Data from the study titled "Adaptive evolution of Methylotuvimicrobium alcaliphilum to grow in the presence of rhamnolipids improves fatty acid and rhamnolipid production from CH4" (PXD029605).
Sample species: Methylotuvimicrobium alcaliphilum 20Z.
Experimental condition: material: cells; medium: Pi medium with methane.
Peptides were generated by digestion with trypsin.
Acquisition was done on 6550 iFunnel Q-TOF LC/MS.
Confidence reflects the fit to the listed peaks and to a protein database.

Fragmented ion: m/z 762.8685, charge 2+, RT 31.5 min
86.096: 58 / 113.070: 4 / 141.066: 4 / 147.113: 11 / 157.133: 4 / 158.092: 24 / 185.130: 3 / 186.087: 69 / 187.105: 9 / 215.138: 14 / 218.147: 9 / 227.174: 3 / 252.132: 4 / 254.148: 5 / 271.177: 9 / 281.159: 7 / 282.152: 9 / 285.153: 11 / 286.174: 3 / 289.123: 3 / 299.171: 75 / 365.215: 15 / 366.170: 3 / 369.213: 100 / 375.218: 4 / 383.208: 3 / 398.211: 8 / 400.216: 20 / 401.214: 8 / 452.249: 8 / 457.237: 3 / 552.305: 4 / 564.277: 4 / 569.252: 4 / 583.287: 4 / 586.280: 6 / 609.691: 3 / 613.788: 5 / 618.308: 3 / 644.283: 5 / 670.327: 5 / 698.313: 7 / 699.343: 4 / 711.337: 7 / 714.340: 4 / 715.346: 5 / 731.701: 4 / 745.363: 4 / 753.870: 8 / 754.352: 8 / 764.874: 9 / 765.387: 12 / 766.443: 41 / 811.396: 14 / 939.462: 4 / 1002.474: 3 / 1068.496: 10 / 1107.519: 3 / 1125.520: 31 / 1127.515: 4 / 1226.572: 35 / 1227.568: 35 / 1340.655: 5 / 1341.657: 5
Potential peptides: {"NAITGEQLDMSFAK": "high"}
Modified residues: none
Elemental formula: C65H105N17O23S
Error: -4.3 ppm
Intensity explained: 62%
Backbone bonds with an ion: 12 of 13
Protein: Cytochrome c-L (mxaG, G4SV11)
Neutral mass: 1523.722 Da
Order not fixed by the main ion series: N1-A2
Fragment matches: 86.096 is immonium L/I, 147.113 is y1, 158.092 is a2, 186.087 is b2, 215.138 is internal IT, 218.147 is y2, 271.177 is a3, 281.159 is b3-H2O, 286.174 is internal AIT, 299.171 is b3, 365.215 is y3, 400.216 is b4, 452.249 is y4, 457.237 is b5, 569.252 is b6-NH3, 583.287 is y5, 586.280 is b6, 613.788 is y11(2+), 670.327 is y12(2+), 698.313 is y6, 714.340 is b7, 753.870 is precursor-H2O(2+), 754.352 is precursor-NH3(2+), 811.396 is y7, 939.462 is y8, 1068.496 is y9, 1107.519 is y10-H2O, 1125.520 is y10, 1226.572 is y11, 1227.568 is y11 iso1